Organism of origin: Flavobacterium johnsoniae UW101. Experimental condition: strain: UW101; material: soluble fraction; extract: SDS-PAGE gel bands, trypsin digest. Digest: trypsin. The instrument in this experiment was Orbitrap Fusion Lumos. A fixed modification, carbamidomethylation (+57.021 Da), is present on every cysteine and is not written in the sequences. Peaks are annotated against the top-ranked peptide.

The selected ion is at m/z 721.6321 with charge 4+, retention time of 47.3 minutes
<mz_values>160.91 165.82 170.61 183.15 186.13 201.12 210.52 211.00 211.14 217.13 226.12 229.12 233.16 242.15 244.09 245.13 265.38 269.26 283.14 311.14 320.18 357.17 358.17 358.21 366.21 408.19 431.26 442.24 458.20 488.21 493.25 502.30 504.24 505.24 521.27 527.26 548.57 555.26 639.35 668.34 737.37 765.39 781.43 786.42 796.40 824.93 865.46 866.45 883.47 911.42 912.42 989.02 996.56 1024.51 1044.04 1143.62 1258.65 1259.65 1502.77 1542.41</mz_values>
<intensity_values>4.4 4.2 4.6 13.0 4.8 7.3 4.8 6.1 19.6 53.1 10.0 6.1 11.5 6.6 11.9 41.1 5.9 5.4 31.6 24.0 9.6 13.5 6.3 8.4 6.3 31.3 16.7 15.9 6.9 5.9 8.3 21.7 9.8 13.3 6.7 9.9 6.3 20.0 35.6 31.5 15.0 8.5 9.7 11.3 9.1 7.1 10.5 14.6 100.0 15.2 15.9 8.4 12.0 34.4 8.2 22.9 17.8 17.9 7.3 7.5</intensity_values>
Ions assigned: 431.26 y4 | 502.30 y5 +A | 639.35 y6 +H | 320.18 y6^2 | 786.42 y7 +F | 883.47 y8 +P | 442.24 y8^2 | 996.56 y9 +L | 1143.62 y10 +F | 1258.65 y11 +D | 211.14 b2 +IP | 358.21 b3 +F | 521.27 b4 +Y | 668.34 b5 +F | 781.43 b6 +L | 1024.51 b8 +QD | 866.45 y8-NH3 | 865.46 y15-NH3^2 | 183.15 a2 | 201.12 DI-CO internal | 217.13 PF-CO internal | 229.12 DI internal | 242.15 LQ internal | 244.09 QD internal | 245.13 PF internal | 283.14 FY-CO internal | 311.14 FY internal | 357.17 LQD internal | 358.17 NKD internal | 408.19 PFY internal | 458.20 FYF internal | 504.24 FLQD internal | 505.24 FNKD internal | 555.26 PFYF internal | 796.40 PFYFLQ internal | 1259.65 y11 M+1
Sequence: IPFYFLQDIVFNKDFLPFHANGLK, 0.99
Chemical formula: C143H203N31O33
Monoisotopic mass: 2882.5160 Da
Share of listed intensity explained: 79%
Bond coverage: 14 of 23
Protein match: L-serine dehydratase (Fjoh_4709, A5FAQ3)
Position in protein: 107-130
Organism: Flavobacterium johnsoniae